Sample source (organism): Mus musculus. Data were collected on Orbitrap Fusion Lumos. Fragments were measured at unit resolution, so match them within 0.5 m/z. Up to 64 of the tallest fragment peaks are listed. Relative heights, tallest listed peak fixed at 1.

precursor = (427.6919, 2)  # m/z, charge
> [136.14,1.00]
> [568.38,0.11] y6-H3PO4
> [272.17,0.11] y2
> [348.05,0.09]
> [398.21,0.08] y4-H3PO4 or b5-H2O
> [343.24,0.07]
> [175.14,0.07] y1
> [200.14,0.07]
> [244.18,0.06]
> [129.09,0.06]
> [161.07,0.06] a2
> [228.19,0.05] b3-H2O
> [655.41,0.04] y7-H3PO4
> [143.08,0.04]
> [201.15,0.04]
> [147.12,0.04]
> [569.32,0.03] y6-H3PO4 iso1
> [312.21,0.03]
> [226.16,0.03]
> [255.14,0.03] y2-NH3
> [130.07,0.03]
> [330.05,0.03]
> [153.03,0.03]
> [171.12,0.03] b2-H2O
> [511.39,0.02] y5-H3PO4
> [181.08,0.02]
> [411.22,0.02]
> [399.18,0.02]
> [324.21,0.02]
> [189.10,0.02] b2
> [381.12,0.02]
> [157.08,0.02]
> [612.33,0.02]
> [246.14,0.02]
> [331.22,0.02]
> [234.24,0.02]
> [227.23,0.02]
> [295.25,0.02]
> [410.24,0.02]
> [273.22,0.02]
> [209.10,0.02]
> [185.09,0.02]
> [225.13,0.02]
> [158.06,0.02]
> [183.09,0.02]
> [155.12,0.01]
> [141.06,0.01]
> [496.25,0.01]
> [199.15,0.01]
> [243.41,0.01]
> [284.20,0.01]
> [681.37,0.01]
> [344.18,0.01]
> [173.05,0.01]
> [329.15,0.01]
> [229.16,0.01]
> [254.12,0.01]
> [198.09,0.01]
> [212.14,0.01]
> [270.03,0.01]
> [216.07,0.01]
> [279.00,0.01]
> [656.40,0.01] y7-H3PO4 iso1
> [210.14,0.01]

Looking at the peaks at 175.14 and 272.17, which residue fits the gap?
They sit 97.03 apart, and that matches proline (P) (residue mass 97.05).

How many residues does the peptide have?
8 amino acid residues.

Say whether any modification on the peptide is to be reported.
Yes, the peptide bears phosphorylation on S6.

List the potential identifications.
TSGLGS(+79.97)PR
Conf.: probable, 95%

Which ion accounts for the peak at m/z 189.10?
The signal at m/z 189.10 is annotated b2: the first 2 residues (TS), charge 1+.